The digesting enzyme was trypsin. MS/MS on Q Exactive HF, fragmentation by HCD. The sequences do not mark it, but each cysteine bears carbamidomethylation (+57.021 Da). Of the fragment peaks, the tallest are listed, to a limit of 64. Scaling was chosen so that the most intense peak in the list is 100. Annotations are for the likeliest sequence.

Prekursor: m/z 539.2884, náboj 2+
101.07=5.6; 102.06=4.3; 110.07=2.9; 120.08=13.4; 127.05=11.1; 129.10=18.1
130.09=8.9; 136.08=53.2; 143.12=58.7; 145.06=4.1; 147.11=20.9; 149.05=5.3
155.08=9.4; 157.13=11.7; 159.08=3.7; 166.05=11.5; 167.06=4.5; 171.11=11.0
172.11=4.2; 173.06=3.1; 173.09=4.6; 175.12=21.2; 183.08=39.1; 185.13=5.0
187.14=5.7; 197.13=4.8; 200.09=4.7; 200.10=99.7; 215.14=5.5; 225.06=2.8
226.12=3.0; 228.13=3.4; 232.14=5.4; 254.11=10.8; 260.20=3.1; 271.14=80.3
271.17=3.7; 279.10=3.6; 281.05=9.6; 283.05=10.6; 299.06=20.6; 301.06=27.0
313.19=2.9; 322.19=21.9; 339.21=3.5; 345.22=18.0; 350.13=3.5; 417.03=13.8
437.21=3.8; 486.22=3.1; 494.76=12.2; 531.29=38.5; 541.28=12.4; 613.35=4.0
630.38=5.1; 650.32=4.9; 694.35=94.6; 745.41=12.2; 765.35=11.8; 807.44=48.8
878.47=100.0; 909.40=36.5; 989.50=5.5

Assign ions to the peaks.
101.07 Q immonium, 102.06 E immonium, 136.08 Y immonium, 143.12 int(IG-CO), 157.13 int(AI-CO), 171.11 int(IG), 172.11 a2, 175.12 y1, 183.08 b2-NH3, 185.13 int(AI), 200.10 b2, 232.14 y2, 254.11 b3-NH3, 271.14 b3, 313.19 int(QAI), 345.22 y3, 350.13 int(YGE), 494.76 y9-H2O(2+), 531.29 y5, 694.35 y6, 807.44 y7, 878.47 y8, 989.50 y9-NH3

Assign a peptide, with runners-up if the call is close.
  AQAIYGEIGR	0.99

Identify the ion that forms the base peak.
What appears at m/z 878.47 is y8, namely the last 8 residues (AIYGEIGR), charge 1+.

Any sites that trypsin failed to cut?
No.

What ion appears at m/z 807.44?
The ion at m/z 807.44 is y7, corresponding to the last 7 residues (IYGEIGR), charge 1+.